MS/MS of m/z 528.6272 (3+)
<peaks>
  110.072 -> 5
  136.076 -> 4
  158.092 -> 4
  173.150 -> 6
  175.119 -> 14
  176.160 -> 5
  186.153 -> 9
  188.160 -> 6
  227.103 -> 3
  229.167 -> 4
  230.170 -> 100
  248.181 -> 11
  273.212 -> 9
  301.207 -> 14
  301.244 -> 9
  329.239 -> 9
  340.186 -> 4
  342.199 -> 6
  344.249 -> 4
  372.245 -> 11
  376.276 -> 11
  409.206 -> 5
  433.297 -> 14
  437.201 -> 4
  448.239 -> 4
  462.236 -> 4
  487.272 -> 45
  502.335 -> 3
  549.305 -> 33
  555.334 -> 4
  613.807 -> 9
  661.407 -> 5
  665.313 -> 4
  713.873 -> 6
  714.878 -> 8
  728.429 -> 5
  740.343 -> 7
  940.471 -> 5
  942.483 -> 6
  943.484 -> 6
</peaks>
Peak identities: 230.170: whole tag; 273.212: a1; 301.207: b1; 344.249: a2; 372.245: b2; 376.276: y1; 433.297: y2; 437.201: IATE(+21.98) internal; 448.239: y6-H2O^2+; 487.272: b3; 549.305: y8^2+; 661.407: y4
Ranked matches: {"(+229.16)-AADIATEVEGK(+229.16) with a sodium ion in place of a proton (+21.982 Da); the site is not settled": "highly likely, 90%"}
Precursor neutral mass: 1582.860 Da

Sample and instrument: Organism of origin: Emiliania huxleyi. Digestion of the proteins employed trypsin. Setup: Q Exactive HF, HCD.